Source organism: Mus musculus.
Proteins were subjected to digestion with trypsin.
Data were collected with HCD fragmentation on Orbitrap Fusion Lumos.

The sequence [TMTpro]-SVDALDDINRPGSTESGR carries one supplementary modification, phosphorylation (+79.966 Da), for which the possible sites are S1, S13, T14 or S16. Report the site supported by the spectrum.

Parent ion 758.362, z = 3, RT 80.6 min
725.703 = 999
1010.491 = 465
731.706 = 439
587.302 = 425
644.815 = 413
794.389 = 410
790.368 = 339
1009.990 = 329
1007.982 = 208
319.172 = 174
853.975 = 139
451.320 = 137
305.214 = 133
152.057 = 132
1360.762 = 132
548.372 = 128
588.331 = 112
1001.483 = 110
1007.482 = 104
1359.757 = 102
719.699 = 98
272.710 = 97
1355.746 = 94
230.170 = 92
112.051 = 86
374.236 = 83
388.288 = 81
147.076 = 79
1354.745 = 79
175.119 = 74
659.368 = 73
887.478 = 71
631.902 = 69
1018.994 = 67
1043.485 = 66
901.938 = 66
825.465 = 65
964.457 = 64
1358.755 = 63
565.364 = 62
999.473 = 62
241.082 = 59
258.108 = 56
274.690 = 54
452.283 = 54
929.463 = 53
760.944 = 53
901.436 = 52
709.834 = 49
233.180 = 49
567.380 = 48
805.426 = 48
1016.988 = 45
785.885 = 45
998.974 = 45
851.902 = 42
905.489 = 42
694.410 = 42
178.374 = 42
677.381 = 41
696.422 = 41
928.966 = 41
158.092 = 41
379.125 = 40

[TMTpro]-S[Phospho]VDALDDINRPGSTESGR, with S1 as the site. The evidence from y11++ at 587.302, y12++ at 644.815 and y15++ at 794.389 fits S1 and not S13. The ions y11++ at 587.302, y12++ at 644.815 and y15++ at 794.389 fit S1 and not T14. The modification must be on S1, not on S16, to fit y11++ at 587.302, y12++ at 644.815 and y15++ at 794.389.

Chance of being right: 0.99
Peak labels: y1 175.119 | y3 319.172 | y8 790.368 | y11++ 587.302 | y12++ 644.815 | y15++ 794.389 | y16++ 851.902 | y17++ 901.436 | y1-NH3 158.092 | y10-NH3 1043.485 | b3-H3PO4 588.331 | b4-H3PO4 659.368 | b6-H3PO4 887.478 | b15-H3PO4++ 928.966 | prec-H3PO4+++ 725.703 | intact tag 305.214 | y17++ iso1 901.938 | b15-H3PO4++ iso1 929.463